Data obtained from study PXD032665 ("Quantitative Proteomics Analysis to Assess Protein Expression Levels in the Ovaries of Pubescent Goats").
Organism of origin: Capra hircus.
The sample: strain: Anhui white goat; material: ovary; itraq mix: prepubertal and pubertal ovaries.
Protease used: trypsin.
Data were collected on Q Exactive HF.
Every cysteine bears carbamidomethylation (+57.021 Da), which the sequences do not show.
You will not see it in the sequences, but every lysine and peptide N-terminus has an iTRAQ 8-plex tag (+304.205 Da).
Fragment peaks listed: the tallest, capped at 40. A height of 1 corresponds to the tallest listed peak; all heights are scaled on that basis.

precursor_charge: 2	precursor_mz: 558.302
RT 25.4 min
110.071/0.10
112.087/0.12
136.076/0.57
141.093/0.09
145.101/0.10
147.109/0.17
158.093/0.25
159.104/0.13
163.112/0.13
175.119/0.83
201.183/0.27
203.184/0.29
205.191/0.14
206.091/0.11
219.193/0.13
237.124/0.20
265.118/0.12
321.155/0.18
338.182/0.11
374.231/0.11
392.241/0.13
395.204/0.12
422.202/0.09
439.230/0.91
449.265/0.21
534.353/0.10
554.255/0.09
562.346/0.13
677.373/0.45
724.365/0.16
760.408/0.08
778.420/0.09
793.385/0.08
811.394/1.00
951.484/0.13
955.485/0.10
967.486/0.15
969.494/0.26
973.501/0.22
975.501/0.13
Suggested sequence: SGLDTYR (near certain, 99%)
Mods: only the fixed ones; Monoisotopic mass: 1114.5925 Da; Matched intensity: 55%; Bonds covered: 6 of 6
Assignments: 112.087 imm R-NH3 | 136.076 imm Y | 158.093 y_1-NH3+ | 175.119 y_1+ | 237.124 internal TY-CO | 265.118 internal TY | 321.155 y_2-NH3+ | 338.182 y_2+ | 392.241 b_1+ | 422.202 y_3-NH3+ | 439.230 y_3+ | 449.265 b_2+ | 534.353 a_3+ | 554.255 y_4+ | 562.346 b_3+ | 677.373 b_4+ | 724.365 y_6+ | 760.408 b_5-H2O+ | 778.420 b_5+